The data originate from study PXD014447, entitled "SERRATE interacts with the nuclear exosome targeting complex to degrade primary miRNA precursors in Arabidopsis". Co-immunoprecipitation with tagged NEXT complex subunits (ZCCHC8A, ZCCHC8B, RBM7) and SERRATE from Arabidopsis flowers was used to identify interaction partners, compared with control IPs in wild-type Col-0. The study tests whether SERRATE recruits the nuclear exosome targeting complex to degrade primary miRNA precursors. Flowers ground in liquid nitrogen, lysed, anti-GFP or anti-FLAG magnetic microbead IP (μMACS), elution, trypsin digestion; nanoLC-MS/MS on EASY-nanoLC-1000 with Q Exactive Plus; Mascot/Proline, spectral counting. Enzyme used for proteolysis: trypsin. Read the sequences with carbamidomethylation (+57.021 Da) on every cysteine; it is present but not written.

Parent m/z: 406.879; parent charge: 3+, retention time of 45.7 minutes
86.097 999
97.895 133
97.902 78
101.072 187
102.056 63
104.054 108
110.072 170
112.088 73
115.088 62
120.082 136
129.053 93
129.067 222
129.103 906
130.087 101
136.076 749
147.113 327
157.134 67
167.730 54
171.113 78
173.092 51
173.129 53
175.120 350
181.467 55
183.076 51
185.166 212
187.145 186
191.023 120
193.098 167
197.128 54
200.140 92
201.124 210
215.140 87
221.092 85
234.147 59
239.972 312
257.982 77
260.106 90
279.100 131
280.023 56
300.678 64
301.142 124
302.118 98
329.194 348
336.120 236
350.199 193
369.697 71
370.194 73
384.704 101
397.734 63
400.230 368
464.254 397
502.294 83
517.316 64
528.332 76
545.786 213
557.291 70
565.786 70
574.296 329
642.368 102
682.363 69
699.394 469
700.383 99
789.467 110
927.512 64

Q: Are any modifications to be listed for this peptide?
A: No modifications to list.

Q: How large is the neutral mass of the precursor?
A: The m/z less the proton mass (1.00728), all multiplied by 3, is 1217.615 Da.

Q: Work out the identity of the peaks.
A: 175.120 y1, 329.194 y3, 400.230 y4, 528.332 y5, 642.368 y6, 699.394 y7, 350.199 y7²⁺, 927.512 y9, 464.254 y9²⁺, 545.786 y10²⁺, 574.296 y11²⁺, 129.067 b2, 682.363 y7-NH3, 565.786 y11-NH3²⁺, 101.072 a2, 171.113 int IG, 193.098 int GY-CO, 200.140 int KA, 221.092 int GY, 279.100 int YD, 336.120 int GYD, 86.097 imm(L/I), 112.088 imm(R-NH3), 136.076 imm(Y)

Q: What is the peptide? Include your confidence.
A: AGYDIGNKAPGR
Estimated probability: 99%
Not ruled out: none close

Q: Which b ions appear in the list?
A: b2.